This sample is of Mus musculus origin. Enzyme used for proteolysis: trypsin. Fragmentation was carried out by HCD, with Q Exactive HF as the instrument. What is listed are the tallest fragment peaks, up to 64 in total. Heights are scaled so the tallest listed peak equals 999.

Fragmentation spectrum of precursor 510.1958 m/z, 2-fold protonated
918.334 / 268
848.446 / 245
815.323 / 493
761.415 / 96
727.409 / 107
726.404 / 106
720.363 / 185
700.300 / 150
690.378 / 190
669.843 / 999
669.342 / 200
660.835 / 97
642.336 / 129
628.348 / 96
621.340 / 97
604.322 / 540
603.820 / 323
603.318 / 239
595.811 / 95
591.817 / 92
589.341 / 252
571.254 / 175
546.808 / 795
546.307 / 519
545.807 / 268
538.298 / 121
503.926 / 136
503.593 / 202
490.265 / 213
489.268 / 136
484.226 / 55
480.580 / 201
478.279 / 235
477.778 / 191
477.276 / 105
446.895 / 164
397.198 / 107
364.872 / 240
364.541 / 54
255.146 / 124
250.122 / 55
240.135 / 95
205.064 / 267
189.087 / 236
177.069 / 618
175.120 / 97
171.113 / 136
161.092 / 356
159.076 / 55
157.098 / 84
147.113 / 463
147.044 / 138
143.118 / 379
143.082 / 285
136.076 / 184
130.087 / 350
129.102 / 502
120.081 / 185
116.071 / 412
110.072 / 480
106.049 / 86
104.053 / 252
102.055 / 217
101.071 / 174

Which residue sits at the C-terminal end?
K, lysine.

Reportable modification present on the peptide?
No reportable modification.

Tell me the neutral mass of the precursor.
Take the m/z, subtract 1.00728, multiply what remains by 2, and you get 1018.377 Da.

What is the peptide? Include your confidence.
TCDESSFCK
Reliability: 99%
Other possibilities: nothing close

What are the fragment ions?
102.055 -> imm E; 120.081 -> imm F; 129.102 -> y1-H2O; 130.087 -> y1-NH3; 147.113 -> y1; 177.069 -> a2; 205.064 -> b2; 250.122 -> y2; 397.198 -> y3; 484.226 -> y4; 571.254 -> y5; 700.300 -> y6; 815.323 -> y7; 918.334 -> y8